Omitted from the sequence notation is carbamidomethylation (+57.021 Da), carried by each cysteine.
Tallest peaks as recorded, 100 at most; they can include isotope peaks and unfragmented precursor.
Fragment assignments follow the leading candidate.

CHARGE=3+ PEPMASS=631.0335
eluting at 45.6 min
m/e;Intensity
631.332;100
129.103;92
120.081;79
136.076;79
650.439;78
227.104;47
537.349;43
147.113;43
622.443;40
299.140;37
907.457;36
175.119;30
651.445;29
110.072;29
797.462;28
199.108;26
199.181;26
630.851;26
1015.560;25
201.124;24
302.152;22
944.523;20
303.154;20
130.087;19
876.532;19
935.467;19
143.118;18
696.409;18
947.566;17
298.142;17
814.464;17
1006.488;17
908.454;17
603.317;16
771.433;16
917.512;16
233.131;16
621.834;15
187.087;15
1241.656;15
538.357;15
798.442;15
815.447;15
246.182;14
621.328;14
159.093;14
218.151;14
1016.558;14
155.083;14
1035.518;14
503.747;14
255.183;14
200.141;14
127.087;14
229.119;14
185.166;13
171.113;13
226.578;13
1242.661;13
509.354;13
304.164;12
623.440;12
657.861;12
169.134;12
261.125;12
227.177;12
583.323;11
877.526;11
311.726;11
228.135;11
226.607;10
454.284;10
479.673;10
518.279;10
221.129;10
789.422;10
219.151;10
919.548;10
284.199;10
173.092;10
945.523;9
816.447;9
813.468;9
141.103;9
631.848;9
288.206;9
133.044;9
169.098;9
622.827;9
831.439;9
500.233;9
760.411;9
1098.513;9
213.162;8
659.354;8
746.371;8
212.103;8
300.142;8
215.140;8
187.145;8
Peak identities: immonium H at 110.072, immonium F at 120.081, b2-NH3++ at 127.087, y1-H2O at 129.103, y1-NH3 at 130.087, y1 at 147.113, y2-H2O at 200.141, y2-NH3 at 201.124, y2 at 218.151, internal PEA at 298.142, y4 at 454.284, a5 at 509.354, b5 at 537.349, b5 M+1 at 538.357, y5 at 583.323, y11++ at 621.328, y11++ M+1 at 621.834, a6 at 622.443, b6 at 650.439, b6 M+1 at 651.445, y6 at 696.409, y7 at 797.462, b8 at 876.532, y8 at 944.523, y8 M+1 at 945.523, b9 at 947.566, y9 at 1015.560, y9 M+1 at 1016.558, y11 at 1241.656, y11 M+1 at 1242.661
Peptide: LRGPIIPEAFTLEHVAK (confident, 99%)
Chemical formula: C88H143N23O23
Calculated monoisotopic mass: 1890.0727 Da
Backbone bonds with an ion: 10 of 16
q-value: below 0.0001
Precursor neutral mass: 1890.079 Da
Order not fixed by the main ion series: L1-I5, P7-E8, H14-V15

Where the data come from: Biological source: Arabidopsis thaliana. Experimental condition: strain: Col-0; genotype: wild type; treatment: 15N metabolic labelling. Protein digestion was performed with trypsin. Spectra were recorded on Orbitrap Exploris 240 using HCD fragmentation.